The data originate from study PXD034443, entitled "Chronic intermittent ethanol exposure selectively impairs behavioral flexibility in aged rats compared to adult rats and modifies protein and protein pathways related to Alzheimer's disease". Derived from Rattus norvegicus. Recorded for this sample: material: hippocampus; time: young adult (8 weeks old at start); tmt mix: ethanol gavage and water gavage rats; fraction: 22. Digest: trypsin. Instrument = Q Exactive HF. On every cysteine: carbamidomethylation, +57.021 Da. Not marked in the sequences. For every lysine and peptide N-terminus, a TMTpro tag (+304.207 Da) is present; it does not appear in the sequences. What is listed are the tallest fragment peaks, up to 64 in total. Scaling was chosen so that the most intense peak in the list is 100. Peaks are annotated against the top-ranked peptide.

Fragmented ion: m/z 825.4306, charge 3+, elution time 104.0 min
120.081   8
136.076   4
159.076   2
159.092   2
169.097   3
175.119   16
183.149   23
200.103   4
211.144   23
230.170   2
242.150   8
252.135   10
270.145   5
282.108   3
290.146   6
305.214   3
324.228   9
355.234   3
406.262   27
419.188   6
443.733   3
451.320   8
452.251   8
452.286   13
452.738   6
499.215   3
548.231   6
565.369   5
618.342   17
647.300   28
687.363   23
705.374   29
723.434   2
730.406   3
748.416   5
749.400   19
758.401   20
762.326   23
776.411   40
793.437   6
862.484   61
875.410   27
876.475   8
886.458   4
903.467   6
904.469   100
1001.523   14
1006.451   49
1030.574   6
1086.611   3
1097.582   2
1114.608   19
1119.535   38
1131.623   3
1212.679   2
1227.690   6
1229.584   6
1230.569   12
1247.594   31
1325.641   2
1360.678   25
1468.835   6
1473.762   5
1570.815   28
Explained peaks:
175.119 y1
290.146 y2
419.188 y3
548.231 y4
647.300 y5
762.326 y6
875.410 y7
1006.451 y8
1119.535 y9
1247.594 y10
1360.678 y11
1473.762 y12
1570.815 y13
406.262 b1
618.342 b3
705.374 b4
776.411 b5
904.469 b6
1001.523 b7
1114.608 b8
1227.690 b9
1468.835 b11
1229.584 y10-18
1230.569 y10-17
687.363 b4-18
758.401 b5-18
886.458 b6-18
1097.582 b8-17
748.416 a5
876.475 a6
1086.611 a8
159.076 internal-SA
183.149 internal-PL-28
200.103 internal-AQ
211.144 internal-PL
242.150 internal-LQ
324.228 internal-PLL
355.234 internal-LLQ
452.286 internal-QPLL
499.215 internal-PDSAQ
565.369 internal-PLLQL
305.214 whole tag
Peptide: TPDSAQPLLQLMLDVEEDR
Probability correct: 99%
PTMs: only the fixed ones
Molecular formula: C100[13C]7H177N25[15N]2O37S
Calculated monoisotopic mass: 2473.2695 Da
Precursor mass error: +0.2 ppm
Cleavages seen: 17 of 18
Protein: Receptor-type tyrosine-protein phosphatase R (Ptprr, O08617)
Location: 556-574